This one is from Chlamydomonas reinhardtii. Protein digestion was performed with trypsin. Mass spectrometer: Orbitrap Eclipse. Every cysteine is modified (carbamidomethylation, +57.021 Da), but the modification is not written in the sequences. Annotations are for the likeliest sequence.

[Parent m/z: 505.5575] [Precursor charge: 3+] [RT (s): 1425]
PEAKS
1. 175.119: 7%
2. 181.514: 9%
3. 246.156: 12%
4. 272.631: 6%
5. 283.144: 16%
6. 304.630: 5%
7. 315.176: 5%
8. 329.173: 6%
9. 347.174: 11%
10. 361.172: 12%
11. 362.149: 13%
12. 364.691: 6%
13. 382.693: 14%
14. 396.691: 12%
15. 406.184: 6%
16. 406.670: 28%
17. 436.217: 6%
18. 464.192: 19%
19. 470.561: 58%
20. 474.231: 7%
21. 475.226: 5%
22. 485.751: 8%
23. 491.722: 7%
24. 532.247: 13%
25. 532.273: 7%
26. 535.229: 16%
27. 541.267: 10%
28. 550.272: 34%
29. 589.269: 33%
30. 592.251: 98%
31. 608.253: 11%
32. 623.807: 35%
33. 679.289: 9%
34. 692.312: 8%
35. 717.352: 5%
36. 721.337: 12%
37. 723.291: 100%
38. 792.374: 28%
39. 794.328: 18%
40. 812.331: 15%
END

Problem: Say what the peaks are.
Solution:
- 723.291: y6
- 592.251: y5
- 792.374: b7
- 464.192: y3
- 794.328: y7
- 535.229: y4
- 362.149: y6²⁺
- 396.691: b7²⁺
- 361.172: b6²⁺
- 721.337: b6
- 608.253: b5
- 692.312: y12²⁺
- 175.119: y1
- 304.630: b5²⁺

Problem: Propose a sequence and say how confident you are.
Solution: MKNSM[Oxidation]LAMGACER
Chance of being right: 90%
Next best: M[Oxidation]KNSMLAMGACER (prob. 10%)
Positional isomers that this scan does not fully resolve.

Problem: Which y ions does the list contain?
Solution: y1, y3, y4, y5, y6, y7 and y12.

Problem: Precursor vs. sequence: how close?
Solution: Referenced to the computed m/z of 505.5576, the error is -0.2 ppm.

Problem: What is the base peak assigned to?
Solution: The annotation at m/z 723.291 is y6, which stands for the last 6 residues (MGACER), charge 1+.